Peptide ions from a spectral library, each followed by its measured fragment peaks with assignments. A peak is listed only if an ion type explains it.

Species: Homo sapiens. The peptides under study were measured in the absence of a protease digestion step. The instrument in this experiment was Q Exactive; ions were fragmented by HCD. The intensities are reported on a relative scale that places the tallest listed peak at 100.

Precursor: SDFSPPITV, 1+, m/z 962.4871
(70.065, 6%) (imm P); (72.081, 4%) (imm V); (86.097, 11%) (imm L/I); (120.081, 4%) (imm F); (185.092, 2%) (internal SP);
(211.144, 2%) (internal PI); (308.197, 10%) (internal PPI); (350.135, 2%) (b3); (395.228, 3%) (internal SPPI); (409.245, 5%) (internal PPIT);
(419.153, 2%) (b4-H2O); (429.272, 4%) (y4); (437.166, 2%) (b4); (508.316, 2%) (y5-H2O); (516.207, 3%) (b5-H2O);
(526.324, 100%) (y5); (534.218, 4%) (b5); (613.355, 5%) (y6); (631.271, 2%) (b6); (716.359, 2%) (a7);
(726.347, 3%) (b7-H2O); (744.356, 7%) (b7); (827.391, 2%) (b8-H2O); (845.402, 5%) (b8)
Match confidence: almost certain, 99%

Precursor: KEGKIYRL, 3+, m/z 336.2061
(84.045, 5%) (imm E-H2O); (84.081, 100%) (imm K-NH3); (86.097, 70%) (imm L/I); (102.055, 5%) (imm E); (132.102, 7%) (y1);
(136.076, 5%) (imm Y); (186.124, 8%) (internal GK); (213.621, 3%) (b4-NH3++); (240.135, 3%) (b2-H2O); (241.117, 6%) (b2-NH3);
(270.163, 3%) (b5-NH3++); (282.679, 3%) (y4++); (288.203, 6%) (y2); (297.155, 4%) (b3-H2O); (298.138, 3%) (b3-NH3);
(315.166, 7%) (b3); (330.531, 44%) (p-NH3+++); (346.726, 3%) (y5++); (375.239, 7%) (y6++); (426.234, 7%) (b4-NH3);
(430.753, 25%) (y7-H2O++); (439.758, 12%) (y7++); (443.262, 5%) (b4); (451.267, 60%) (y3); (564.351, 22%) (y4)
Match confidence: almost certain, 99%